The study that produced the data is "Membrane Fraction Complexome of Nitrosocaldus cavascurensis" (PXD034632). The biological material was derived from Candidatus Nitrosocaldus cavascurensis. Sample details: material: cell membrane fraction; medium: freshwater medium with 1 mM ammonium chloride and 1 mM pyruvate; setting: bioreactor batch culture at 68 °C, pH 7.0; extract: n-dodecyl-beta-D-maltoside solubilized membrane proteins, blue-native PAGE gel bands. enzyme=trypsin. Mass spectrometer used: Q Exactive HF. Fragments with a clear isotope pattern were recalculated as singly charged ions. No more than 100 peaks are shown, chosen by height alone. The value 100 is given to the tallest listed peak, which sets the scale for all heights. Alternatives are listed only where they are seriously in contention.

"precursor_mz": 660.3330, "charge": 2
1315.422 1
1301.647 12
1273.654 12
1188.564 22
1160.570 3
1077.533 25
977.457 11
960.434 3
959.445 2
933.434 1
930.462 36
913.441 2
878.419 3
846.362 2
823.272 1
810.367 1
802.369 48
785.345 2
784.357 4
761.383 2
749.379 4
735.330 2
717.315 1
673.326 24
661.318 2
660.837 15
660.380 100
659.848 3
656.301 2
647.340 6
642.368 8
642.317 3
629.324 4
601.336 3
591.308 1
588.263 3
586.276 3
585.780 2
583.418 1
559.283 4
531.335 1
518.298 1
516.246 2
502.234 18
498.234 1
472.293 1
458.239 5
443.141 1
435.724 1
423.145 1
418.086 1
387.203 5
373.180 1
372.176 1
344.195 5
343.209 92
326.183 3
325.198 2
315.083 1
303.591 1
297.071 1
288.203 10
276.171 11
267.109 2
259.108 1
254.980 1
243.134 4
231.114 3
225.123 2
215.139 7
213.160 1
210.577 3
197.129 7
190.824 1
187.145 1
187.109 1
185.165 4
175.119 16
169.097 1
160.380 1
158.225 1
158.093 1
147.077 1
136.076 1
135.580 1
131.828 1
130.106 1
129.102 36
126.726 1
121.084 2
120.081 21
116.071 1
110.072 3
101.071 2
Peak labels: 120.081 = Imm-F | 121.084 = Imm-F M+1 | 158.093 = y1-NH3 | 169.097 = internal PA | 175.119 = y1 | 215.139 = a2 | 225.123 = b2-H2O | 243.134 = b2 | 276.171 = internal FK | 325.198 = y3-H2O | 326.183 = y3-NH3 | 343.209 = y3 | 458.239 = y4 | 518.298 = b4 | 559.283 = y5 | 629.324 = b5-H2O | 647.340 = b5 | 656.301 = y6-NH3 | 673.326 = y6 | 761.383 = b6 | 784.357 = y7-H2O | 785.345 = y7-NH3 | 802.369 = y7 | 913.441 = y8-NH3 | 930.462 = y8 | 959.445 = b8-H2O | 960.434 = b8-NH3 | 977.457 = b8 | 1077.533 = y9 | 1160.570 = y10-H2O
Best hit: (+27.99)-LTFKENTDPAR 50% / LT(+27.99)FKENTDPAR 40%
Protein match: Putative Surface associated S-layer protein (NCAV_0187, A0A2K5AP30)
Protein positions: 390-400
Species: Candidatus Nitrosocaldus
Measured neutral mass: 1318.651 Da